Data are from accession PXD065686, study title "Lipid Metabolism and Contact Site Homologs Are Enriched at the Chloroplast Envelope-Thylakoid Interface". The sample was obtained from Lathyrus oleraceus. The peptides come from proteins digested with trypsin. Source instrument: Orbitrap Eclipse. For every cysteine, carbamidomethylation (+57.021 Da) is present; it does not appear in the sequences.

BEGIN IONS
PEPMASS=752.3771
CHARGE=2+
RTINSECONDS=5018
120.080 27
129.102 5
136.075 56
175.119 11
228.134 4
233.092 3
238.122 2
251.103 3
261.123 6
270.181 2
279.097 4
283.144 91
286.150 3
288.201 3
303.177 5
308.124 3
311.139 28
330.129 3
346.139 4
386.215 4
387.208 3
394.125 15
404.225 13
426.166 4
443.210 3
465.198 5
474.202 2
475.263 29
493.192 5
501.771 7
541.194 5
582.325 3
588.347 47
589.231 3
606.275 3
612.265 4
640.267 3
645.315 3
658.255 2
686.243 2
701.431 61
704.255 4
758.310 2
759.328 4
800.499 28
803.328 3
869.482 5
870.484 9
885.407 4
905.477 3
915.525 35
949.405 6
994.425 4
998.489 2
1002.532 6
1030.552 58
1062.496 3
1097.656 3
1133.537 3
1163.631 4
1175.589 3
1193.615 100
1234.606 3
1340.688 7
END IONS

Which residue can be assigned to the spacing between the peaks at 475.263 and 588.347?
The peaks are 113.084 apart, matching leucine or isoleucine (L/I) with residue mass 113.084.

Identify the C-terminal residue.
It is arginine (R).

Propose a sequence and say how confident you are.
YFYDDVILATQR
Estimated confidence: firm

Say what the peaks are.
{"imm(F)": 120.080, "imm(Y)": 136.075, "y1": 175.119, "int YD-CO": 251.103, "int YD": 279.097, "a2": 283.144, "y2-NH3": 286.150, "y2": 303.177, "b2": 311.139, "int DDV": 330.129, "y3-H2O": 386.215, "int YDD": 394.125, "y3": 404.225, "int FYD": 426.166, "int DDVI": 443.210, "b3": 474.202, "y4": 475.263, "int YDDV": 493.192, "int FYDD": 541.194, "y5": 588.347, "b4": 589.231, "b5-H2O": 686.243, "y6": 701.431, "b5": 704.255, "y7": 800.499, "b6": 803.328, "y8": 915.525, "y9": 1030.552, "y10": 1193.615, "y11": 1340.688}

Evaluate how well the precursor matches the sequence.
The theoretical m/z is 752.3775, which gives an error of -0.6 ppm.